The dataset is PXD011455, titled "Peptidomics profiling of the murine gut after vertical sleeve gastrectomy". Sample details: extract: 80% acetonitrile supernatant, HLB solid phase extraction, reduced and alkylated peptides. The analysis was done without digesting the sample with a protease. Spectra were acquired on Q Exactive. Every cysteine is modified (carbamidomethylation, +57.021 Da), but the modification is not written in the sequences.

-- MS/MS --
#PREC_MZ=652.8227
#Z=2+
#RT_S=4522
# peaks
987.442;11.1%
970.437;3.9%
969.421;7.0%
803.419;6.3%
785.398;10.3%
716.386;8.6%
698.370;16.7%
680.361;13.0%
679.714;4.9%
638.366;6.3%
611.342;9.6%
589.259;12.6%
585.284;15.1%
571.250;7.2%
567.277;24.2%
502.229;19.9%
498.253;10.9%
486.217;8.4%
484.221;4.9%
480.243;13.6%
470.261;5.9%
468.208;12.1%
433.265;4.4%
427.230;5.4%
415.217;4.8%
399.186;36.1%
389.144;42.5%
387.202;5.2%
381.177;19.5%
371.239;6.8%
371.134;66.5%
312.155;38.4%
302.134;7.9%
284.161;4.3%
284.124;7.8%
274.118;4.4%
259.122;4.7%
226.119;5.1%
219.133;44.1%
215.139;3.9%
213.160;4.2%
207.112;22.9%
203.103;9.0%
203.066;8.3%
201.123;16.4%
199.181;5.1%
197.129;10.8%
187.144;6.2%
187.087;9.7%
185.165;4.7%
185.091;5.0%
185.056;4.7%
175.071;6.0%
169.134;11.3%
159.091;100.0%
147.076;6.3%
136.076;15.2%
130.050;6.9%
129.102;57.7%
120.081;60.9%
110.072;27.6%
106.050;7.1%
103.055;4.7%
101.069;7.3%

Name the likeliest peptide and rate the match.
DSWISPVDSVLS
Confidence: 99%

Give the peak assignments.
106.050 is y1; 159.091 is imm. W; 169.134 is int(PV-28); 175.071 is a2; 185.056 is b2-18; 185.091 is int(SP); 185.165 is int(VL-28); 197.129 is int(PV); 201.123 is y2-18; 203.066 is b2; 213.160 is int(VL); 219.133 is y2; 274.118 is int(SW); 284.124 is int(VDS-18); 284.161 is int(SPV); 302.134 is int(VDS); 312.155 is int(PVD); 371.134 is b3-18; 387.202 is int(SWI); 389.144 is b3; 399.186 is int(SPVD); 415.217 is int(DSVL); 484.221 is b4-18; 498.253 is int(PVDSV); 502.229 is b4; 571.250 is b5-18; 589.259 is b5; 611.342 is int(PVDSVL); 698.370 is y7-18; 716.386 is y7; 785.398 is b7; 803.419 is y8; 969.421 is b9-18; 987.442 is b9